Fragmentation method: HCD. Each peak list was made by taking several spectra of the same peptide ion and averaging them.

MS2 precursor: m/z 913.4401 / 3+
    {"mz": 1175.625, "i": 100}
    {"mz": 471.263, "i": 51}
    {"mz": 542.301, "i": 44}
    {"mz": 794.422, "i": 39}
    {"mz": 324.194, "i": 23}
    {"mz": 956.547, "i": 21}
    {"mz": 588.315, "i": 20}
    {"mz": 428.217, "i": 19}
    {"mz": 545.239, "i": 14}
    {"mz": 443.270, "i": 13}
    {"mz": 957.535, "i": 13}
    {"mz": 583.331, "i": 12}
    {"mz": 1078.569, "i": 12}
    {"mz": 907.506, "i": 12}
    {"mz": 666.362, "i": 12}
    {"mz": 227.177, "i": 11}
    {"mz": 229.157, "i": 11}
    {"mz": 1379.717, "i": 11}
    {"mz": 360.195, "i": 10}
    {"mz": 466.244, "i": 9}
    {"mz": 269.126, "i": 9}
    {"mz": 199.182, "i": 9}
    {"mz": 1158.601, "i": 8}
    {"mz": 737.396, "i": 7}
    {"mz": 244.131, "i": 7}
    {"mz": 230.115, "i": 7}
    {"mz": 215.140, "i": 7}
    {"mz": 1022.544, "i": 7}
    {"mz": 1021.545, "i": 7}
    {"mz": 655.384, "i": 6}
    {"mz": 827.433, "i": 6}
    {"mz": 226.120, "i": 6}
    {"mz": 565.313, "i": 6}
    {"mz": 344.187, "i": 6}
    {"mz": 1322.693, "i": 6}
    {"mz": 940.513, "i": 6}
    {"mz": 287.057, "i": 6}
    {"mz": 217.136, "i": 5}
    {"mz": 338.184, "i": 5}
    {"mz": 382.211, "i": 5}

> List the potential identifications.
Q[-17.0265]VLFALSSDDGDQGFPGNLGATVQYR
Match confidence: 0.99

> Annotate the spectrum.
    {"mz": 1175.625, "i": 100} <y11>
    {"mz": 471.263, "i": 51} <b4>
    {"mz": 542.301, "i": 44} <b5>
    {"mz": 794.422, "i": 39} <y7>
    {"mz": 324.194, "i": 23} <b3>
    {"mz": 956.547, "i": 21} <?>
    {"mz": 588.315, "i": 20} <y11 2+>
    {"mz": 428.217, "i": 19} <?>
    {"mz": 545.239, "i": 14} <?>
    {"mz": 443.270, "i": 13} <a4>
    {"mz": 957.535, "i": 13} <?>
    {"mz": 583.331, "i": 12} <?>
    {"mz": 1078.569, "i": 12} <y10>
    {"mz": 907.506, "i": 12} <y8>
    {"mz": 666.362, "i": 12} <y5>
    {"mz": 227.177, "i": 11} <?>
    {"mz": 229.157, "i": 11} <?>
    {"mz": 1379.717, "i": 11} <y13>
    {"mz": 360.195, "i": 10} <y6-H2O 2+>
    {"mz": 466.244, "i": 9} <y3>
    {"mz": 269.126, "i": 9} <internal-PGN>
    {"mz": 199.182, "i": 9} <?>
    {"mz": 1158.601, "i": 8} <y11-NH3>
    {"mz": 737.396, "i": 7} <y6>
    {"mz": 244.131, "i": 7} <?>
    {"mz": 230.115, "i": 7} <internal-GAT>
    {"mz": 215.140, "i": 7} <?>
    {"mz": 1022.544, "i": 7} <y9 isotope>
    {"mz": 1021.545, "i": 7} <y9>
    {"mz": 655.384, "i": 6} <b6>
    {"mz": 827.433, "i": 6} <?>
    {"mz": 226.120, "i": 6} <?>
    {"mz": 565.313, "i": 6} <y4>
    {"mz": 344.187, "i": 6} <?>
    {"mz": 1322.693, "i": 6} <y12>
    {"mz": 940.513, "i": 6} <?>
    {"mz": 287.057, "i": 6} <?>
    {"mz": 217.136, "i": 5} <?>
    {"mz": 338.184, "i": 5} <y2>
    {"mz": 382.211, "i": 5} <internal-PGNL>

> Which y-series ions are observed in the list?
y2, y3, y4, y5, y6, y7, y8, y9, y10, y11, y12 and y13.

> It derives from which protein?
Aldose 1-epimerase (galM, P0A9C3), residues 124 to 149.

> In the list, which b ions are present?
b3, b4, b5 and b6.

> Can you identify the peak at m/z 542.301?
m/z 542.301: b5, the first 5 residues (QVLFA), charge 1+.